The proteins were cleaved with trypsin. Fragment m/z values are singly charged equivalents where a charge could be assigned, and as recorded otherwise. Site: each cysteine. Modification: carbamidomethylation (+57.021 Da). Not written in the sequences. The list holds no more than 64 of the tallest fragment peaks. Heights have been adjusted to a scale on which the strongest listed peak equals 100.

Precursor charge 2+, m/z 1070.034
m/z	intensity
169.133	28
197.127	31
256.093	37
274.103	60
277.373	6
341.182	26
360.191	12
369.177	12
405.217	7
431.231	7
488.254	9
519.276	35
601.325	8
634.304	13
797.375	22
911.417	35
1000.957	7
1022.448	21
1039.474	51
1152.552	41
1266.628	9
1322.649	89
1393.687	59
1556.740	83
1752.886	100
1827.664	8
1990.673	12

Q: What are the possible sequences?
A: GDTLPVYAGLLQNYDGDVTK
Confidence in the match: 0.99
Other contenders: none

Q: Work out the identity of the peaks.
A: 1752.886 -> y16; 1322.649 -> y12; 1556.740 -> y14; 274.103 -> b3; 1393.687 -> y13; 1039.474 -> y9; 1152.552 -> y10; 256.093 -> b3-H2O; 911.417 -> y8; 519.276 -> y5; 197.127 -> internal-PV; 169.133 -> internal-PV-CO; 797.375 -> y7; 1022.448 -> y9-NH3; 634.304 -> y6; 360.191 -> internal-PVY; 369.177 -> b4-H2O; 431.231 -> internal-PVYA

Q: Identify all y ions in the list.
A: y5, y6, y7, y8, y9, y10, y12, y13, y14 and y16.

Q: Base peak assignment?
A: m/z: 1752.886 | Ion: y16 | Description: the last 16 residues (PVYAGLLQNYDGDVTK), charge 1+

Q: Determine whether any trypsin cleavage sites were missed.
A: The peptide contains none.

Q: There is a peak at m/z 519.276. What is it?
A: For m/z 519.276, the assignment is y5: the last 5 residues (GDVTK), charge 1+.